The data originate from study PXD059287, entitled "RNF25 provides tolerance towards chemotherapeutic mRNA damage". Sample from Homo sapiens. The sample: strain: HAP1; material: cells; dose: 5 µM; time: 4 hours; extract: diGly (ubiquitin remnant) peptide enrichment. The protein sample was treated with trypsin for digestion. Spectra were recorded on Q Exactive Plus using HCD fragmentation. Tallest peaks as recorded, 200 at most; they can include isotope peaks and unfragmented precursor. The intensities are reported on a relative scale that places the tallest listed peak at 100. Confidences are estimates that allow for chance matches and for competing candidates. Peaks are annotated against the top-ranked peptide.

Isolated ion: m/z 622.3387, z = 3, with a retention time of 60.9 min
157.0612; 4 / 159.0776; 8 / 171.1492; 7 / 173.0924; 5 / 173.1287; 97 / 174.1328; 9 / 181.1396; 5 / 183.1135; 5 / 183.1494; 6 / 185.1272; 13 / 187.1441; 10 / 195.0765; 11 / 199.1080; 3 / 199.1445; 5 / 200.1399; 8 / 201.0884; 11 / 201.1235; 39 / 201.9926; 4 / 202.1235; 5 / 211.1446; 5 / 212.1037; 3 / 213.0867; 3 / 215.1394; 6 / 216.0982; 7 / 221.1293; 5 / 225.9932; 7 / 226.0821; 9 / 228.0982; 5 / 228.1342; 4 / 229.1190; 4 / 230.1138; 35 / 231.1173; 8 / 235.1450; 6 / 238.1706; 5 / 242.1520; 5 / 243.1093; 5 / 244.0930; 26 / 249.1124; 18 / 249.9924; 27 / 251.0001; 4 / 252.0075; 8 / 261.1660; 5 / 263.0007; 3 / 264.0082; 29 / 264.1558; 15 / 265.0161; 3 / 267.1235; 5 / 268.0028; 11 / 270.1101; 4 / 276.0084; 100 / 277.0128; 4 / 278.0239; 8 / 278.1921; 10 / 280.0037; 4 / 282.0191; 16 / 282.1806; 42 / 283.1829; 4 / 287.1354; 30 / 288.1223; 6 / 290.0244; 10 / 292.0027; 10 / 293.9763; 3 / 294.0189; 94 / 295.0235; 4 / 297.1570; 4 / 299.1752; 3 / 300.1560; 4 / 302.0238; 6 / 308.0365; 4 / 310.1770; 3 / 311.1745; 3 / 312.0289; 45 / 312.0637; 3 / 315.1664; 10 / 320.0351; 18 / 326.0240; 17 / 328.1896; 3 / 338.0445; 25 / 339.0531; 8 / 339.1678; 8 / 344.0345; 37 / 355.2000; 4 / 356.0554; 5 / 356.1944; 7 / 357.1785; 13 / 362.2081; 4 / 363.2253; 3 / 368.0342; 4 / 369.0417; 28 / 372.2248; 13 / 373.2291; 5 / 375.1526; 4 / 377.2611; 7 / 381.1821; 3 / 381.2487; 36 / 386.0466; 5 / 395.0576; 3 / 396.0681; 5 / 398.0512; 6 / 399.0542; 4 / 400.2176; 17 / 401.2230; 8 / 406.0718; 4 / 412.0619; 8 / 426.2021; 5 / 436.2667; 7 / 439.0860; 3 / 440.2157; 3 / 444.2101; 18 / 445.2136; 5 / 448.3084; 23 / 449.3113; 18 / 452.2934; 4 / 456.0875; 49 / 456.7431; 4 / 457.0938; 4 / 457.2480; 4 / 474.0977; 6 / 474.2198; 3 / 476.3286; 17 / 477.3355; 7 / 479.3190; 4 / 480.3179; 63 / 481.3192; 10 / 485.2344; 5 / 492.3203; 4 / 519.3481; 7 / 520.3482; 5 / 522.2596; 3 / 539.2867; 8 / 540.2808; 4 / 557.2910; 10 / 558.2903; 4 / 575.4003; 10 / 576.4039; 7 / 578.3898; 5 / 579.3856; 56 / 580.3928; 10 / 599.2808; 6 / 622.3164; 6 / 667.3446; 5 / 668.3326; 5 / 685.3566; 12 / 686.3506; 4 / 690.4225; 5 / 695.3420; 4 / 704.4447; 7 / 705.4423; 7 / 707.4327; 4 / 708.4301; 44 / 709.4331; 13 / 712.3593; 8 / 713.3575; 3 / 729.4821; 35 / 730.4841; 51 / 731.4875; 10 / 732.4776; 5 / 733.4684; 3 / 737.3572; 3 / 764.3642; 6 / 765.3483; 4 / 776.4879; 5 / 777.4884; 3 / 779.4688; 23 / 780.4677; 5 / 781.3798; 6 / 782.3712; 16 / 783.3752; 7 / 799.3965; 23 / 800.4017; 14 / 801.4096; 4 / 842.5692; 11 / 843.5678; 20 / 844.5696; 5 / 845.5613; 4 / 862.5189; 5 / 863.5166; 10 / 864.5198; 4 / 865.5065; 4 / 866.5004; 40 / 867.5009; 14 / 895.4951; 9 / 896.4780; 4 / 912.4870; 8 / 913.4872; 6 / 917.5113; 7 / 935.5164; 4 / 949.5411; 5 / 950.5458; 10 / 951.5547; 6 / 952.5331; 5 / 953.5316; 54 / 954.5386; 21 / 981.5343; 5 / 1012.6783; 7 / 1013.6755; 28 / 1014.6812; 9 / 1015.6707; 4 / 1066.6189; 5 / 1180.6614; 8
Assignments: 185.1272 is y1 +R(+10.01), 282.1806 is y2 +P, 381.2487 is y3 +V, 480.3179 is y4 +V, 579.3856 is y5 +V, 708.4301 is y6 +E, 779.4688 is y7 +A, 866.5004 is y8 +S, 953.5316 is y9 +S, 1066.6189 is y10 +L, 1180.6614 is y11 +N, 201.1235 is b2 +TV, 315.1664 is b3 +N, 444.2101 is b4 +E, 557.2910 is b5 +L, 685.3566 is b6 +Q, 799.3965 is b7 +N, 912.4870 is b8 +L, 690.4225 is y6-H2O, 935.5164 is y9-H2O, 183.1135 is b2-H2O, 297.1570 is b3-H2O, 426.2021 is b4-H2O, 539.2867 is b5-H2O, 667.3446 is b6-H2O, 668.3326 is b6-NH3, 781.3798 is b7-H2O, 782.3712 is b7-NH3, 173.1287 is a2, 270.1101 is internal-SAE-H2O, 288.1223 is internal-SAE, 300.1560 is internal-AEV, 310.1770 is internal-EVV-H2O, 328.1896 is internal-EVV, 339.1678 is internal-NEL-H2O, 356.1944 is internal-LQN, 357.1785 is internal-NEL, 375.1526 is internal-SSAE, 485.2344 is internal-NELQ, 174.1328 is a2+i, 283.1829 is y2+i, 445.2136 is b4+i, 481.3192 is y4+i, 558.2903 is b5+i, 580.3928 is y5+i, 709.4331 is y6+i, 780.4677 is y7+i, 783.3752 is b7-NH3+i, 800.4017 is b7+i, 801.4096 is b7+2i, 867.5009 is y8+i, 913.4872 is b8+i, 954.5386 is y9+i
Peptide: TVNELQNLSSAEVVVPR(+10.01)
Confidence: 0.99
PTMs: a heavy SILAC label on R17
Molecular formula: C73[13C]6H135N19[15N]4O28
Error: +0.7 ppm
Explained intensity: 36%
Taxon: Homo sapiens